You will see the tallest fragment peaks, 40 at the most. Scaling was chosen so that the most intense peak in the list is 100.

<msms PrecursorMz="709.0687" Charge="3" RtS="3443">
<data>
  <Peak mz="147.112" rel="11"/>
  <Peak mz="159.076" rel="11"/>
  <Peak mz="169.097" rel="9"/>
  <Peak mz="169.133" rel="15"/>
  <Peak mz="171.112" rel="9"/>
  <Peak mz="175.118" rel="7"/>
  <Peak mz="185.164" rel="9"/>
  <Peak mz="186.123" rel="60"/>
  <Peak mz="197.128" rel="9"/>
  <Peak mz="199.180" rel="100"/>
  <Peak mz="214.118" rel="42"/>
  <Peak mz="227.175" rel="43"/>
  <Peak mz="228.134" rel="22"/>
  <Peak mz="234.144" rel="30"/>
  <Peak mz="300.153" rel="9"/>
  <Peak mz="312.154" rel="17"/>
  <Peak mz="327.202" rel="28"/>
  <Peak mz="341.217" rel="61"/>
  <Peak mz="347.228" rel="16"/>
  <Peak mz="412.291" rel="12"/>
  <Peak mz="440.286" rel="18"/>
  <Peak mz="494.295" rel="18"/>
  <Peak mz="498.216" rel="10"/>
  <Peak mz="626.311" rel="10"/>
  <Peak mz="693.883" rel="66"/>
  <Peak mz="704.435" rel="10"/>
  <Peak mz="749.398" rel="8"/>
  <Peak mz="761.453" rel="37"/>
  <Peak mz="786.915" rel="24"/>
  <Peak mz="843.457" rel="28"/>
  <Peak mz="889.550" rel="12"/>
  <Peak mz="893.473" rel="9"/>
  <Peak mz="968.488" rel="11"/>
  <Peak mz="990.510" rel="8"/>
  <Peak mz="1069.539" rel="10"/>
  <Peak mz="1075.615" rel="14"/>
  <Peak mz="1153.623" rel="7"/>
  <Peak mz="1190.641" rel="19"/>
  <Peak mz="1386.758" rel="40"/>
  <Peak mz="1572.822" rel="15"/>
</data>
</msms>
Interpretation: IINVIGEPVDE(+57.02)KGPIFLSK
How sure: 0.85
Formula: C98H161N23O29 | Precursor error: +0.6 ppm | Explained intensity: 91% | Source protein: ATP synthase subunit beta (atpB, B7FS46) | Residues: 111-129 | Protein's organism: Phaeodactylum tricornutum | Precursor neutral mass: 2124.184 Da | Residues the ladder does not order: G6-E7, P8-V9, P14-I15
Fragment annotation:
m/z 147.112: y(1)
m/z 234.144: y(2)
m/z 347.228: y(3)
m/z 494.295: y(4)
m/z 704.435: y(6)
m/z 761.453: y(7)
m/z 889.550: y(8)
m/z 1075.615: y(9)
m/z 1190.641: y(10)
m/z 1386.758: y(12)
m/z 693.883: y(12)^2
m/z 1572.822: y(14)
m/z 786.915: y(14)^2
m/z 843.457: y(15)^2
m/z 227.175: b(2)
m/z 341.217: b(3)
m/z 440.286: b(4)
m/z 749.398: y(13)-H2O^2
m/z 199.180: a(2)
m/z 412.291: a(4)
m/z 169.133: internal-PV-CO
m/z 171.112: internal-IG
m/z 186.123: internal-KG
m/z 197.128: internal-PV
m/z 214.118: internal-NV
m/z 228.134: internal-IN
m/z 300.153: internal-IGE
m/z 312.154: internal-PVD
m/z 327.202: internal-INV
m/z 498.216: internal-PVDE(+57.02)
m/z 626.311: internal-PVDE(+57.02)K

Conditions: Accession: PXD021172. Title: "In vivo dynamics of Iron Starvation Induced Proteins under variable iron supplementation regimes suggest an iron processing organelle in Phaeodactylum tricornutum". Organism: Phaeodactylum tricornutum. Experimental condition: material: cells. Digest: trypsin. For these measurements the instrument was Q Exactive Plus.